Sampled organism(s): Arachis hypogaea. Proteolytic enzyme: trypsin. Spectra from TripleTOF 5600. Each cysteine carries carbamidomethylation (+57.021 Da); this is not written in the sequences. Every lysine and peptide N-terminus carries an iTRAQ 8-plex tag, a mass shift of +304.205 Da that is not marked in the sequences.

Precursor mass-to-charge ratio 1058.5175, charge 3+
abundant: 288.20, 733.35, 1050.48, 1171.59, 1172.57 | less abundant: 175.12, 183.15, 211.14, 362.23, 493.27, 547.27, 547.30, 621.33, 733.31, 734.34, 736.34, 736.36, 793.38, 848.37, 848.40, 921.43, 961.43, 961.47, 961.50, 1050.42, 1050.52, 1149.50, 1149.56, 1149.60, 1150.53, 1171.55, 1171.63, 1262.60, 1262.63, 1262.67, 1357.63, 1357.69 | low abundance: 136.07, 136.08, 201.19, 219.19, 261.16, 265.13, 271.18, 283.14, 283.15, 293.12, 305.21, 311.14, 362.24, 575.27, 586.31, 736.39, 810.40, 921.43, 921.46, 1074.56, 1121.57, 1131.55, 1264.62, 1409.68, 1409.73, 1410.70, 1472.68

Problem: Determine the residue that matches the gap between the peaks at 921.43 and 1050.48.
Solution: Taking the difference yields 129.05, in agreement with glutamate (E), residue mass 129.04.

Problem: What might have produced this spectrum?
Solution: GMQDGQEVLFYEDGEPIIDGESGDLR
Confidence in the match: 99%

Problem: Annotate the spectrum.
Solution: 175.12 y1, 288.20 y2, 733.35 y7, 848.37 y8, 961.47 y9, 1074.56 y10, 1171.59 y11, 586.31 y11++, 1357.63 y13, 1472.68 y14, 493.27 b2, 621.33 b3, 736.36 b4, 793.38 b5, 921.43 b6, 1050.48 b7, 1149.56 b8, 1262.63 b9, 1409.68 b10, 271.18 y2-NH3, 1131.55 b8-H2O, 183.15 int. PI-CO, 211.14 int. PI, 311.14 int. FY, 136.07 imm(Y)

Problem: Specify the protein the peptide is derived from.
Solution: DnaJ protein ERDJ3B (Ahy_A06g027099, A0A445CMM2), residues 238 to 263.

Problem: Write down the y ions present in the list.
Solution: y1, y2, y7, y8, y9, y10, y11, y13 and y14.

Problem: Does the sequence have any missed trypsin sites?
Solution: None present.